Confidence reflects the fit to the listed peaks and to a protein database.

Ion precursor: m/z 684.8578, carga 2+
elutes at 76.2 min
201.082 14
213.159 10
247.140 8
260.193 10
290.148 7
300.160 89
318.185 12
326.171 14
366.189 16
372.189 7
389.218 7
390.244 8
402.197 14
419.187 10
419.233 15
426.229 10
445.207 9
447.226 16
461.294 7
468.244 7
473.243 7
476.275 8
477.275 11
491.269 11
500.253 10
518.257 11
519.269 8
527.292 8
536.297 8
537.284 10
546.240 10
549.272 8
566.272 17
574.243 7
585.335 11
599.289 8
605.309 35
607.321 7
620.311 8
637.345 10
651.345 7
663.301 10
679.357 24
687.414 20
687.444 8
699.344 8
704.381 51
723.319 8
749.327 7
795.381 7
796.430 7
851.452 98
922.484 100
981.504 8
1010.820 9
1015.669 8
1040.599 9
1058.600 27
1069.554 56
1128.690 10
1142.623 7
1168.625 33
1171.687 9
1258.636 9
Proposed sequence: AEVFAFVESELK (99%)
PTMs: none; Formula: C64H97N13O20; Monoisotopic mass: 1367.6973 Da; Error: +2.7 ppm; Cleavages seen: 8 of 11; Neutral mass: 1367.701 Da
Annotation:
| m/z | ion |
|---|---|
| 260.193 | y(2)+ |
| 476.275 | y(4)+ |
| 605.309 | y(5)+ |
| 704.381 | y(6)+ |
| 851.452 | y(7)+ |
| 426.229 | y(7)++ |
| 922.484 | y(8)+ |
| 1069.554 | y(9)+ |
| 1168.625 | y(10)+ |
| 300.160 | b(3)+ |
| 447.226 | b(4)+ |
| 518.257 | b(5)+ |
| 500.253 | b(5)-H2O+ |

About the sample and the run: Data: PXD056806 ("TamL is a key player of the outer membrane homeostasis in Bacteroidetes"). Sampled organism(s): Flavobacterium johnsoniae. Conditions of this sample: medium: CYE medium. The peptides result from digestion with trypsin. The instrument in this experiment was timsTOF Pro.